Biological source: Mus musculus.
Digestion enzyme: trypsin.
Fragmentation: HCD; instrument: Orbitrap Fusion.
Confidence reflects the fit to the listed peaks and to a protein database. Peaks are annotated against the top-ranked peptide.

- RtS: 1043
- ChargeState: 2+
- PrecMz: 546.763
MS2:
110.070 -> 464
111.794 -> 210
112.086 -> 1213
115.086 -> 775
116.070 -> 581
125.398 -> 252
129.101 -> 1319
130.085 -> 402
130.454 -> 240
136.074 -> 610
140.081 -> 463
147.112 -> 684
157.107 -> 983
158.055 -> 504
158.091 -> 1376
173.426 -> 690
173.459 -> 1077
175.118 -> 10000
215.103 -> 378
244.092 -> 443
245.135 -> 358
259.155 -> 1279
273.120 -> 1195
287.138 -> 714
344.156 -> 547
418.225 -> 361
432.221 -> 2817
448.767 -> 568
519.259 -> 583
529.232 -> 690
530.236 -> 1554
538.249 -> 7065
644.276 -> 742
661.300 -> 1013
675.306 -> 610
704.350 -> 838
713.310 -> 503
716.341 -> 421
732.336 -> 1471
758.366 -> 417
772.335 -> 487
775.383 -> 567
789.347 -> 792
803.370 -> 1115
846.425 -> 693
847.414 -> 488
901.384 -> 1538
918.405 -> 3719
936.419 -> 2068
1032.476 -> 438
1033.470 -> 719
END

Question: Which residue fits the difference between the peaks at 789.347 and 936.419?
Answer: Gap 147.072: phenylalanine (F), residue mass 147.068.

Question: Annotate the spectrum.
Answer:
175.118	y1 +R
432.221	y4 +AAD
675.306	y6 +EN
789.347	y7 +N
936.419	y8 +F
418.225	b3 +RFN
661.300	b5 +EN
732.336	b6 +A
803.370	b7 +A
918.405	b8 +D
157.107	y1-H2O
158.091	y1-NH3
273.120	y2-NH3
344.156	y3-NH3
529.232	y5-NH3
772.335	y7-NH3
530.236	b4-NH3
644.276	b5-NH3
901.384	b8-NH3
704.350	a6
775.383	a7
538.249	prec-NH3²⁺
244.092	int NE
112.086	immonium R-NH3

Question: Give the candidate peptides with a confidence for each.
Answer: RFNENAADR [99%]

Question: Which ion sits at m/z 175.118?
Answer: m/z 175.118 represents y1, namely the last residue (R), charge 1+.

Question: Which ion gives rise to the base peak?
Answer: The signal at m/z 175.118 corresponds to y1, namely the last residue (R), charge 1+.